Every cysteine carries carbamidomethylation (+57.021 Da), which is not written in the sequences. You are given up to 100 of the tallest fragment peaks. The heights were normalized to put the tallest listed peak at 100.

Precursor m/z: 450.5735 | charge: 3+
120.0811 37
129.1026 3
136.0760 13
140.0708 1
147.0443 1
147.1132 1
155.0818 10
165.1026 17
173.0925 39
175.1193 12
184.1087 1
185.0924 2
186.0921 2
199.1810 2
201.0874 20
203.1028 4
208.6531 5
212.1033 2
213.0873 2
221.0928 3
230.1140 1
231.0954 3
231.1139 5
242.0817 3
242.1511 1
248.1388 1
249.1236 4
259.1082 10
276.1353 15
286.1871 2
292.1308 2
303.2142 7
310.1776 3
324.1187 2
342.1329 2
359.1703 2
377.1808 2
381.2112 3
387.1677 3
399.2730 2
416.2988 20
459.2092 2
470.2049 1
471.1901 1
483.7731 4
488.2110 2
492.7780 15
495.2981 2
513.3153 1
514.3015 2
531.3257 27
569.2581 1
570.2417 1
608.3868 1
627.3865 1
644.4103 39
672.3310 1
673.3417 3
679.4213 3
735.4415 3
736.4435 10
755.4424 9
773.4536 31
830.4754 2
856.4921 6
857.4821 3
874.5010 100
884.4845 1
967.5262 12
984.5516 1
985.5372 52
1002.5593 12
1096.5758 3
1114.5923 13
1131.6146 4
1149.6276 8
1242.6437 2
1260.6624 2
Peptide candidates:
* AEFQTELDLKR	secure, 99%
Precursor mass error: -0.0 ppm
Backbone bonds with an ion: 9 of 10
Order taken from the database: A1-E2
Ion assignments: 175.12 y(1) +R, 303.21 y(2) +K, 416.30 y(3) +L, 208.65 y(3)++, 531.33 y(4) +D, 644.41 y(5) +L, 773.45 y(6) +E, 874.50 y(7) +T, 1002.56 y(8) +Q, 1149.63 y(9) +F, 201.09 b(2) +AE, 286.19 y(2)-NH3, 399.27 y(3)-NH3, 513.32 y(4)-H2O, 514.30 y(4)-NH3, 627.39 y(5)-NH3, 755.44 y(6)-H2O, 856.49 y(7)-H2O, 857.48 y(7)-NH3, 984.55 y(8)-H2O, 985.54 y(8)-NH3, 492.78 y(8)-H2O++, 1131.61 y(9)-H2O, 1260.66 y(10)-H2O, 173.09 a(2), 212.10 int. QT-H2O, 230.11 int. QT, 248.14 int. FQ-CO, 276.14 int. FQ, 359.17 int. FQT-H2O, 377.18 int. FQT, 459.21 int. TELD, 120.08 F immonium

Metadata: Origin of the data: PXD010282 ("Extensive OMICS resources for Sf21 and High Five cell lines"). Organisms in this study: Spodoptera frugiperda and Trichoplusia ni. Proteins were cut into peptides with trypsin. The software merged each recognised isotope cluster into one peak at charge 1.